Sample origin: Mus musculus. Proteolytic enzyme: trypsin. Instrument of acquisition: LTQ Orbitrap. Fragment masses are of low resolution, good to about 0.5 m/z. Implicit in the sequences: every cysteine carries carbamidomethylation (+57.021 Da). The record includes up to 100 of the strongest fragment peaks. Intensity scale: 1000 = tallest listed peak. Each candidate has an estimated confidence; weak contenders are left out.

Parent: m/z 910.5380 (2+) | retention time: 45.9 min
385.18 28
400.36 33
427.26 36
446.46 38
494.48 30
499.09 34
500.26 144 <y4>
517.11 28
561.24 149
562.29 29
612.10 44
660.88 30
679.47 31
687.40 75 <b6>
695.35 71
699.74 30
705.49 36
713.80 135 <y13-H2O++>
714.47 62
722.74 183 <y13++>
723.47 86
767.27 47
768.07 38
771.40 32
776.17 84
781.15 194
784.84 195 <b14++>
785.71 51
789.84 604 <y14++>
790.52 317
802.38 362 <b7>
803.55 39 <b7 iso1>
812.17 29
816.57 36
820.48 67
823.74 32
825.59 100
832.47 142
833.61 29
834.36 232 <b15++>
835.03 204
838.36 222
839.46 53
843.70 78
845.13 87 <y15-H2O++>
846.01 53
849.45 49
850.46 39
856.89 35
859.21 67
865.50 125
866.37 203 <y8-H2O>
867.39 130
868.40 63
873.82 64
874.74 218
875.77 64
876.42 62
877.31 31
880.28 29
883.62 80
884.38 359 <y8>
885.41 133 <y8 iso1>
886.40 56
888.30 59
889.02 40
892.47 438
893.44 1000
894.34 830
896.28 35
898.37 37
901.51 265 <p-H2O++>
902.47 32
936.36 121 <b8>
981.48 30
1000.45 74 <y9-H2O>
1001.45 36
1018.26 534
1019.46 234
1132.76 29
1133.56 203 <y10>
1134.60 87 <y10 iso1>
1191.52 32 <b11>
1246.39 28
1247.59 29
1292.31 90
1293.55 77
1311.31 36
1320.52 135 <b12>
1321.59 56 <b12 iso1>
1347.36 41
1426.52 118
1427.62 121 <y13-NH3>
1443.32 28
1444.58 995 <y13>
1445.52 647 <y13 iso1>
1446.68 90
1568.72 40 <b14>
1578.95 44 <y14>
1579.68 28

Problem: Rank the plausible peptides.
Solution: IQK(+6)PTLDK(+6)PSAETFVK(+6) (almost certain, 99%)

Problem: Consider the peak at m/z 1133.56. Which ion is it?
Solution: Ion y10 is the peak at m/z 1133.56: the last 10 residues (DKPSAETFVK), charge 1+.

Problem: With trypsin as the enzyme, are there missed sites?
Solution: Zero missed sites.

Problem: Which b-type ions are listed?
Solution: b6, b7, b8, b11, b12, b14 and b15.